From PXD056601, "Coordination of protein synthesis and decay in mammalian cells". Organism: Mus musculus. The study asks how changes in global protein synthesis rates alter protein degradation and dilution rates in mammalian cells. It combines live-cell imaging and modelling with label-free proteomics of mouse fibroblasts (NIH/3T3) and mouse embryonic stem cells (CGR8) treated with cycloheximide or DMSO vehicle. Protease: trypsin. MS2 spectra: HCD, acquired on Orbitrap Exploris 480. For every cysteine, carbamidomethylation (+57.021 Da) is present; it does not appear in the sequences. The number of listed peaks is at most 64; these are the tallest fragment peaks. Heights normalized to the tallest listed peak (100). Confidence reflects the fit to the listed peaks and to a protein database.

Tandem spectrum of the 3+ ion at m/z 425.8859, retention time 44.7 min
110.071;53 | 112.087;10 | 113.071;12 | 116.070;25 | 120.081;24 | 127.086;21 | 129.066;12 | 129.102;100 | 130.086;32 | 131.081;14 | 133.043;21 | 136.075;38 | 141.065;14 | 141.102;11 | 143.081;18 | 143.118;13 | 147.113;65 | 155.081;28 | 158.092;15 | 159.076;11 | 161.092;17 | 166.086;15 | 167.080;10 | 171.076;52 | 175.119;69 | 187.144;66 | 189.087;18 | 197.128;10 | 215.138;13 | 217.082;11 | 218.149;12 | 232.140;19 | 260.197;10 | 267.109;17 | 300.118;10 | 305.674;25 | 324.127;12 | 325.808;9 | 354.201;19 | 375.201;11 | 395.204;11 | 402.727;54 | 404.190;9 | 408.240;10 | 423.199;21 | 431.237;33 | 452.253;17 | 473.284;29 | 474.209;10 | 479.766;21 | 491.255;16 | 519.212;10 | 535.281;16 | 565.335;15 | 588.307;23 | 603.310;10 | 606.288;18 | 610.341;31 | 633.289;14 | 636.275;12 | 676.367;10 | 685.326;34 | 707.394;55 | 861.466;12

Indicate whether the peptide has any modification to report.
No modification to report.

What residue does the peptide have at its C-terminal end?
Arginine, symbol R.

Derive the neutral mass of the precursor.
1274.636 Da, i.e. (m/z − 1.00728) × 3.

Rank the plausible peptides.
STEPGPPHGAAVR
Estimated confidence: almost certain, 99%

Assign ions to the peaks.
175.12 y1, 707.39 y7, 402.73 y8^2, 110.07 imm(H), 171.08 b2-H2O, 431.24 y9^2, 610.34 y6, 473.28 y5, 305.67 y6^2, 479.77 y10^2, 354.20 y7^2, 189.09 b2, 161.09 a2, 535.28 y11-H2O^2, 158.09 y1-NH3, 861.47 y9, 112.09 imm(R-NH3), 300.12 b3-H2O

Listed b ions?
b2.

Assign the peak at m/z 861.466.
m/z 861.466 is labelled y9, which refers to the last 9 residues (GPPHGAAVR), charge 1+.

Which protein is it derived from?
Alanine--tRNA ligase, mitochondrial (Aars2, Q14CH7), residues 26 to 38.